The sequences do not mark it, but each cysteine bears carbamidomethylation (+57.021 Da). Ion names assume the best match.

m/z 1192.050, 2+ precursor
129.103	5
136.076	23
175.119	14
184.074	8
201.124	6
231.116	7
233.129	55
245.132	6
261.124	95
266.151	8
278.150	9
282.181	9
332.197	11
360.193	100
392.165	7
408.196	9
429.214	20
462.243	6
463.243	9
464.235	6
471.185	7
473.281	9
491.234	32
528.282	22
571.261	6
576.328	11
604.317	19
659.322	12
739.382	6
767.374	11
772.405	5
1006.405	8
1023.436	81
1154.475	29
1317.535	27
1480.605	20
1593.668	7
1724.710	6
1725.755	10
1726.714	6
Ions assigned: 175.119 (y1 +R), 464.235 (y4 +SAM), 1023.436 (y9), 1154.475 (y10 +M), 1317.535 (y11 +Y), 1480.605 (y12 +Y), 1593.668 (y13 +L), 1724.710 (y14 +M), 201.124 (b2 +LS), 1006.405 (y9-NH3), 282.181 (b3-H2O), 772.405 (b7-H2O), 360.193 (internal-VPY), 392.165 (internal-YMP), 408.196 (internal-MLY), 491.234 (internal-PYVM), 571.261 (internal-MLYY), 604.317 (internal-PYVML), 136.076 (imm. Y)
First choice: LSVPYVMLYYMPSTCNSAMR
Certainty: 0.90
PTMs: only the fixed ones; Calculated monoisotopic mass: 2382.0881 Da; Matched intensity: 55%; Bond coverage: 9 of 19; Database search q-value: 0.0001; Protein's organism: Neurospora crassa

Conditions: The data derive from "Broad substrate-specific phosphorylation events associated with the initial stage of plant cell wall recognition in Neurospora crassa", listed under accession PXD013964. Sampled organism(s): Neurospora crassa. Conditions of this sample: strain: FGSC 2489; genotype: wild type; medium: Vogel's salts, pre-grown on 2% sucrose; treatment: D-xylose; dose: 2 mM; time: 2 minute. Proteins were proteolysed with trypsin. Recorded on Q Exactive.